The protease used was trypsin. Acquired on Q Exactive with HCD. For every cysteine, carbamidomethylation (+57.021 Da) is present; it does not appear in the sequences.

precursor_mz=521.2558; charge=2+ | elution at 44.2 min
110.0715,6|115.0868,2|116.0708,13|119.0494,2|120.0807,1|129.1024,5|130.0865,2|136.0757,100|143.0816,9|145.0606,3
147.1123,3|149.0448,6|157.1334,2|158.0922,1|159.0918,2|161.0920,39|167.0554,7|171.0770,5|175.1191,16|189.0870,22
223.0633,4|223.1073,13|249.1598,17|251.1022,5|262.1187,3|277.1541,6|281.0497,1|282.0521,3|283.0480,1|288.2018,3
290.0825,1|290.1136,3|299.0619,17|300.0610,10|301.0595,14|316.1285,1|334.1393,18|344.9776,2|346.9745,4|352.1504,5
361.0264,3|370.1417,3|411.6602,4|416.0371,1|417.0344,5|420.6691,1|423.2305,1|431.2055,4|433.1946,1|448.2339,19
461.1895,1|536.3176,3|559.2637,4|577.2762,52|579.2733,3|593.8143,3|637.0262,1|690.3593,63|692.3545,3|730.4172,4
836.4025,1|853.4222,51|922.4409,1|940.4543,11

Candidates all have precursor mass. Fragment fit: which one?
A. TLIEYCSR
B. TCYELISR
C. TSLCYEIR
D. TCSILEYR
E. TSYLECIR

Best fit: E

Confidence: firm, 99%
Peak labels:
- 175.1191: y(1)
- 288.2018: y(2)
- 448.2339: y(3)
- 577.2762: y(4)
- 690.3593: y(5)
- 853.4222: y(6)
- 940.4543: y(7)
- 189.0870: b(2)
- 352.1504: b(3)
- 158.0922: y(1)-17
- 431.2055: y(3)-17
- 559.2637: y(4)-18
- 836.4025: y(6)-17
- 922.4409: y(7)-18
- 171.0770: b(2)-18
- 334.1393: b(3)-18
- 161.0920: a(2)
- 223.1073: internal-SY-28
- 249.1598: internal-YL-28
- 251.1022: internal-SY
- 277.1541: internal-YL
- 290.0825: internal-EC
- 136.0757: immonium Y